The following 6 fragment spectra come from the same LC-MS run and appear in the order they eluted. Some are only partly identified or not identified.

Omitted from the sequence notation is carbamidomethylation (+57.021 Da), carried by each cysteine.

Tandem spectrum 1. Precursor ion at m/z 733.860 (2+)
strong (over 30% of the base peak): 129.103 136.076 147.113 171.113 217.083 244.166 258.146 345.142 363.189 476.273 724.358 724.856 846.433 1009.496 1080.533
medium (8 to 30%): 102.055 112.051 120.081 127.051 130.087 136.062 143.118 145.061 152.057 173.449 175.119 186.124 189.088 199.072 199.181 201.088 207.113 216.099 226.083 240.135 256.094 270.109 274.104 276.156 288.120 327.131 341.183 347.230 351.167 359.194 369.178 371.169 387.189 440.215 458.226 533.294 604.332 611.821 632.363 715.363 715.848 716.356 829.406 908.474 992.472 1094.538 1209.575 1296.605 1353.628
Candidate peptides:
1. QDKGEFEVGETVK selected as M+1 - 99%
Residues whose order the peaks leave open: Q1-D2, G4-E5, F6-E7, T11-V12
Labelled peaks: 129.103: y1-H2O | 724.856: prec-NH3(2+) | 147.113: y1 | 724.358: prec-H2O(2+) | 476.273: y4 | 288.120: internal GET | 130.087: y1-NH3 | 533.294: y5 | 387.189: internal VGET | 1094.538: y10 | 611.821: y11(2+) | 270.109: internal GET-H2O | 908.474: y8 | 226.083: b2-H2O | 216.099: a2 | 347.230: y3 | 632.363: y6 | 102.055: E immonium | 120.081: F immonium

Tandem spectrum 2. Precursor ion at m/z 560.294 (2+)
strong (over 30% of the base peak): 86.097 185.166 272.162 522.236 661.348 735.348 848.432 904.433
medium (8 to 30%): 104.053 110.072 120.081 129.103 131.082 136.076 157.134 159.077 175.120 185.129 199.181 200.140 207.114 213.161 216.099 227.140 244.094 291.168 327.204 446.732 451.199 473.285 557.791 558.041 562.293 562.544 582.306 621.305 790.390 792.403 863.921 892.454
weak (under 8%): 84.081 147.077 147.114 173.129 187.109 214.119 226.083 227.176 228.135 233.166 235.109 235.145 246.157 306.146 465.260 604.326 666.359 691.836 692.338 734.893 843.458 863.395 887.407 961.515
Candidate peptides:
1. LVNEGMNIAR selected as M+3 - 90%
Residues whose order the peaks leave open: L1-V2, N7-I8
Labelled peaks: 86.097: L/I immonium | 185.166: a2 | 904.433: y8 | 661.348: y6 | 213.161: b2 | 790.390: y7 | 175.120: y1 | 327.204: b3 | 473.285: y4 | 104.053: M immonium | 246.157: y2 | 887.407: y8-NH3 | 604.326: y5

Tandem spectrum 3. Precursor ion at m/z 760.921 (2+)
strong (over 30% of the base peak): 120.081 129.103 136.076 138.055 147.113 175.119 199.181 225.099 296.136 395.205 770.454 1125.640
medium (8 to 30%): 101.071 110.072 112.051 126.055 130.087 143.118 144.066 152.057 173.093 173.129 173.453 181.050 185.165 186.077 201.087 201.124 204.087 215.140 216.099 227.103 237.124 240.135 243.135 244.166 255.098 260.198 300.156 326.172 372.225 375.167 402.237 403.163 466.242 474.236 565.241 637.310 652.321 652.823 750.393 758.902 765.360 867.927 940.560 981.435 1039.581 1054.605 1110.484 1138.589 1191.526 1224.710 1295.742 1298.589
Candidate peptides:
1. SHAVANGIPVVSVNR selected as M+1 - 99%
Residues whose order the peaks leave open: S1-H2, P9-N14
Labelled peaks: 296.136: b3 | 225.099: b2 | 770.454: y7 | 1125.640: y11 | 175.119: y1 | 395.205: b4 | 1054.605: y10 | 110.072: H immonium | 466.242: b5 | 1295.742: y13 | 940.560: y9 | 1224.710: y12 | 750.393: b8 | 637.310: b7

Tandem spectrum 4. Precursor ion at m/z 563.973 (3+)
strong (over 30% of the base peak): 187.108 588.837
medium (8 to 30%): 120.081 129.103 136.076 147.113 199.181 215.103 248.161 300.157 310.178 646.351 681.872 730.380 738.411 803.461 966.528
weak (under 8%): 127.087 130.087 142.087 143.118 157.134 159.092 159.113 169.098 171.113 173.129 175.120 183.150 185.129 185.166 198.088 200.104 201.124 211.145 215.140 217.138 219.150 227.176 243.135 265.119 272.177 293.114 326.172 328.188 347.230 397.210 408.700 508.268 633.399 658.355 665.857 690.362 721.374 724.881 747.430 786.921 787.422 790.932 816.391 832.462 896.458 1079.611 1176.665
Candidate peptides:
1. DVLADPLYN[Deamidated]NKVVTK - 60%
2. DVLADPIYN[Deamidated]NKVVTK - 20%
3. DVLADPIYNN[Deamidated]KVVTK - 15%
Labelled peaks for the leading candidate: 187.108: a2 | 588.837: y10(2+) | 738.411: y13(2+) | 215.103: b2 | 646.351: y11(2+) | 681.872: y12(2+) | 136.076: Y immonium | 966.528: y8 | 129.103: y1-H2O | 147.113: y1 | 248.161: y2 | 803.461: y7 | 310.178: b3-H2O | 300.157: internal LAD | 183.150: internal PL-CO | 157.134: internal LA-CO | 185.129: internal LA | 211.145: internal PL | 328.188: b3 | 1176.665: y10 | 130.087: y1-NH3 | 201.124: internal VT | 173.129: internal VT-CO | 397.210: internal LADP | 347.230: y3 | 215.140: y4-NH3(2+) | 326.172: internal DPL | 1079.611: y9

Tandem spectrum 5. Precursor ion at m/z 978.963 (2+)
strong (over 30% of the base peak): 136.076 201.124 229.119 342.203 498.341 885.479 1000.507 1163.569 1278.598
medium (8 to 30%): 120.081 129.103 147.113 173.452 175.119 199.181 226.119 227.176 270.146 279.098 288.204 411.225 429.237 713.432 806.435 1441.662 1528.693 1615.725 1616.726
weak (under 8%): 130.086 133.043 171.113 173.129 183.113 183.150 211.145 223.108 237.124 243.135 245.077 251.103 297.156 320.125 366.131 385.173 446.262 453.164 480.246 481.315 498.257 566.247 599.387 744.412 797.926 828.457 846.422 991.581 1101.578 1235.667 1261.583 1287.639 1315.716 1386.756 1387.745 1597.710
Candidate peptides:
1. DLLSSYDYDGDNTPIIR - 75%
2. other - 25%
Labelled peaks: 201.124: a2 | 229.119: b2 | 1000.507: y9 | 1163.569: y10 | 885.479: y8 | 1278.598: y11 | 498.341: y4 | 136.076: Y immonium | 342.203: b3 | 175.119: y1 | 713.432: y6 | 1441.662: y12 | 1528.693: y13 | 1616.726: y14+i | 1615.725: y14 | 199.181: internal LL-CO | 227.176: internal LL | 288.204: y2 | 411.225: b4-H2O | 429.237: b4 | 279.098: internal YD | 453.164: internal SSYD | 498.257: b5-H2O | 223.108: internal SY-CO | 366.131: internal SYD | 599.387: y5 | 251.103: internal SY | 1597.710: y14-H2O | 828.457: y7 | 183.150: internal PI-CO | 211.145: internal PI | 481.315: y4-NH3

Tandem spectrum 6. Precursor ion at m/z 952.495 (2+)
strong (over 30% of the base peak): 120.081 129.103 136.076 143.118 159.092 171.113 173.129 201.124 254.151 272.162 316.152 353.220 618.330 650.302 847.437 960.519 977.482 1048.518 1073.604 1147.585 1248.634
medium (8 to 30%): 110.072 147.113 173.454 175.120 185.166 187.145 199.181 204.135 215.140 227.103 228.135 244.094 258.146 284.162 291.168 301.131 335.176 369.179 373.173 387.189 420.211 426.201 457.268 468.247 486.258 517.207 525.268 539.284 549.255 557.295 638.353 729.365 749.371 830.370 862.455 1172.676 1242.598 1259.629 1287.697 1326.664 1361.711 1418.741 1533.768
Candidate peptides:
1. GGWTDVDVIITQPSVMGK selected as M+1 - 90%
Residues whose order the peaks leave open: G1-W3, T4-D5, T11-Q12, P13-V15
Labelled peaks: 618.330: y6 | 159.092: W immonium | 129.103: y1-H2O | 960.519: y9 | 1073.604: y10 | 847.437: y8 | 316.152: internal TDV | 1287.697: y12 | 335.176: y3 | 147.113: y1 | 204.135: y2 | 301.131: b3 | 729.365: y7-NH3 | 1172.676: y11 | 517.207: b5 | 284.162: internal PSV | 830.370: b8

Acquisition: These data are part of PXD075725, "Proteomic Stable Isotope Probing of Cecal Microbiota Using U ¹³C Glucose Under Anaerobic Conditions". The sample: organism: mouse cecal microbiota; treatment: 100% U-13C glucose labelling; medium: deoxygenated M9 medium with 0.3 g/L sodium thioglycolate; setting: anaerobic incubation. The digestion used trypsin. Peptides were fragmented with HCD and the spectra were recorded on Orbitrap Fusion Lumos.